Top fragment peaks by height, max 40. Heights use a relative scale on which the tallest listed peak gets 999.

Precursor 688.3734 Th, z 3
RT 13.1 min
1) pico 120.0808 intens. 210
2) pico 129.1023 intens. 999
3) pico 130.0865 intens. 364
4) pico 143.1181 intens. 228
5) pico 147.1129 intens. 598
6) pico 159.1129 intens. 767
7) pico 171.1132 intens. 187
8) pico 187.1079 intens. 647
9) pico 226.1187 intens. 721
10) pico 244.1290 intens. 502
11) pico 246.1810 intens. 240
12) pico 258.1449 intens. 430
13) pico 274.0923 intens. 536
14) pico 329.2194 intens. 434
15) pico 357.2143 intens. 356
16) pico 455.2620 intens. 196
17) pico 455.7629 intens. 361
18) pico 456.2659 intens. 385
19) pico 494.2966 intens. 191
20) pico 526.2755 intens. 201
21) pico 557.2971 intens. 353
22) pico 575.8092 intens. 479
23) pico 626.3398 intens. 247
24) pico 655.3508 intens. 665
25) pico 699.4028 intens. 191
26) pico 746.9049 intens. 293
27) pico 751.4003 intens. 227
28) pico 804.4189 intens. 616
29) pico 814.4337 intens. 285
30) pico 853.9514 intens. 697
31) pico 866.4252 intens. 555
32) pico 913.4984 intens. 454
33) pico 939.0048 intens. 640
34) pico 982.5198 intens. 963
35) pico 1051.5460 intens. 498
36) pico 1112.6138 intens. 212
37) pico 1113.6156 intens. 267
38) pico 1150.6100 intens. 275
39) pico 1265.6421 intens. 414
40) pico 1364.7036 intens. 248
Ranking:
1) VSGLVDKVDVGKDQEFTVK [very strong, 99%]
Molecular formula: C91H151N23O31
Explained intensity: 85%
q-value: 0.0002
Neutral mass: 2062.098 Da
Order not shown by the fragments: G11-K12, Q14-E15, F16-T17
Annotated peaks: 120.0808 Imm-F; 129.1023 y1-H2O; 130.0865 y1-NH3; 143.1181 int. GL-CO; 147.1129 y1; 159.1129 a2; 171.1132 int. GL; 187.1079 b2; 226.1187 b3-H2O; 244.1290 b3; 246.1810 y2; 258.1449 int. SGL; 329.2194 y3-H2O; 357.2143 b4; 494.2966 y4; 526.2755 y9^2+; 575.8092 y10^2+; 626.3398 y17^3+; 655.3508 y18^3+; 699.4028 b7; 746.9049 y13^2+; 751.4003 y6; 804.4189 y14^2+; 853.9514 y15^2+; 866.4252 y7; 913.4984 b9; 939.0048 y17^2+; 982.5198 y18^2+; 1051.5460 y9; 1150.6100 y10; 1265.6421 y11; 1364.7036 y12

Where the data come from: Sample details: strain: H9c2. The digest was prepared with trypsin. Tandem mass spectra were obtained by HCD.